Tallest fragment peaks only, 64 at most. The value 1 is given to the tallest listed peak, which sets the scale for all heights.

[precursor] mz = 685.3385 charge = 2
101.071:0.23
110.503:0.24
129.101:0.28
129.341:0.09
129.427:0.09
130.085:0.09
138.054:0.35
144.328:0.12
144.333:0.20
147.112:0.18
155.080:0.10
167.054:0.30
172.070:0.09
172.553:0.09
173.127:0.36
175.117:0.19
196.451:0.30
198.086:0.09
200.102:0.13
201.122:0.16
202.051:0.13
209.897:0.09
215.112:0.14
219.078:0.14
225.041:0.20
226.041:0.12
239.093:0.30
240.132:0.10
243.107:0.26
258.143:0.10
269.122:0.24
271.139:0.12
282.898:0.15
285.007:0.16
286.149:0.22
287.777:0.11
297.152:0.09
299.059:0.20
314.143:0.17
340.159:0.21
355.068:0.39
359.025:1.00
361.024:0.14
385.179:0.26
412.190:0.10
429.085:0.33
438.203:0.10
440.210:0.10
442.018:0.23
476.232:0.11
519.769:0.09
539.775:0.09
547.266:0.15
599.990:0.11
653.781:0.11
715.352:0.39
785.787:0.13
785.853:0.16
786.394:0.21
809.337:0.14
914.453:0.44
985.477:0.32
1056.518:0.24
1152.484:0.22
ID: GGGAAAAGAAPAAAEEK
Assignment confidence: high
Bond coverage: 10 of 16
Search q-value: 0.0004
Species: Sparus aurata
Measured neutral mass: 1368.662 Da
Order not fixed by the main ion series: G8-A9, P11-A12, A14-E16
Marked peaks:
101.071:0.23 "?"
110.503:0.24 "?"
129.101:0.28 "y1-H2O"
129.341:0.09 "?"
129.427:0.09 "?"
130.085:0.09 "y1-NH3"
138.054:0.35 "?"
144.328:0.12 "?"
144.333:0.20 "?"
147.112:0.18 "y1"
155.080:0.10 "?"
167.054:0.30 "?"
172.070:0.09 "b3"
172.553:0.09 "?"
173.127:0.36 "?"
175.117:0.19 "?"
196.451:0.30 "?"
198.086:0.09 "?"
200.102:0.13 "GAA internal"
201.122:0.16 "?"
202.051:0.13 "?"
209.897:0.09 "?"
215.112:0.14 "a4"
219.078:0.14 "?"
225.041:0.20 "?"
226.041:0.12 "?"
239.093:0.30 "?"
240.132:0.10 "AAP internal"
243.107:0.26 "b4"
258.143:0.10 "y2-H2O"
269.122:0.24 "?"
271.139:0.12 "GAAA internal"
282.898:0.15 "?"
285.007:0.16 "?"
286.149:0.22 "a5"
287.777:0.11 "?"
297.152:0.09 "GAAP internal"
299.059:0.20 "?"
314.143:0.17 "b5"
340.159:0.21 "?"
355.068:0.39 "?"
359.025:1.00 "?"
361.024:0.14 "?"
385.179:0.26 "b6"
412.190:0.10 "?"
429.085:0.33 "?"
438.203:0.10 "b7-H2O"
440.210:0.10 "PAAAE internal"
442.018:0.23 "?"
476.232:0.11 "y4"
519.769:0.09 "?"
539.775:0.09 "?"
547.266:0.15 "y5"
599.990:0.11 "?"
653.781:0.11 "?"
715.352:0.39 "y7"
785.787:0.13 "?"
785.853:0.16 "?"
786.394:0.21 "y8"
809.337:0.14 "?"
914.453:0.44 "y10"
985.477:0.32 "y11"
1056.518:0.24 "y12"
1152.484:0.22 "?"

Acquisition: The sample material stems from Sparus aurata. The sample: material: skin mucus; treatment: repeated net-handling. enzyme=trypsin. Instrument for these spectra: Q Exactive.